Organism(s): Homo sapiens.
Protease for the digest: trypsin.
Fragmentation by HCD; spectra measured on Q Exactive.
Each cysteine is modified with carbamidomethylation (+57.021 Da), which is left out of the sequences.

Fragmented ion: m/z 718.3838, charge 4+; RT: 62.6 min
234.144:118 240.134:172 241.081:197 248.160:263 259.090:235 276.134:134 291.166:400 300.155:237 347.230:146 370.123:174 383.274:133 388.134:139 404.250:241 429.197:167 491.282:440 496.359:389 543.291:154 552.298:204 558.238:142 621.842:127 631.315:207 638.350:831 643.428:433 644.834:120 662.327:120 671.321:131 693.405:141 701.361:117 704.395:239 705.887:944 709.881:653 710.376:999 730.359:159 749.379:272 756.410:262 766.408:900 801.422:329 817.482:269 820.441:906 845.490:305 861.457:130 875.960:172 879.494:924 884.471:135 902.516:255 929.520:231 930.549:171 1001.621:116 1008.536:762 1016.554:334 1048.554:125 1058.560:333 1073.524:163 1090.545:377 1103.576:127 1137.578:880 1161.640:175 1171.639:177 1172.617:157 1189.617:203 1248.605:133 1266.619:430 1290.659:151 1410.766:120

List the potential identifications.
RLLLFSDGNSQGATPAAIEKAVQEAQR
Confidence: 0.99
Runners-up: none

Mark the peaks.
240.134  int. PAA
383.274  b3
496.359  b4
543.291  b10-H2O^2+
552.298  b10^2+
621.842  y11^2+
631.315  y5
643.428  b5
644.834  b12^2+
705.887  y13^2+
756.410  y14^2+
801.422  y7
820.441  y16^2+
845.490  b7
875.960  y17-NH3^2+
884.471  y17^2+
902.516  b8
929.520  y8
1016.554  b9
1058.560  y9
1103.576  b10
1171.639  y10
1410.766  y13
Likely also present: QFLFRPWDVTK [z=2] - y2 248.160, b2 276.134, y3 347.230, y8 1048.554, b8 1090.545, y9 1161.640, b9 1189.617, b10 1290.659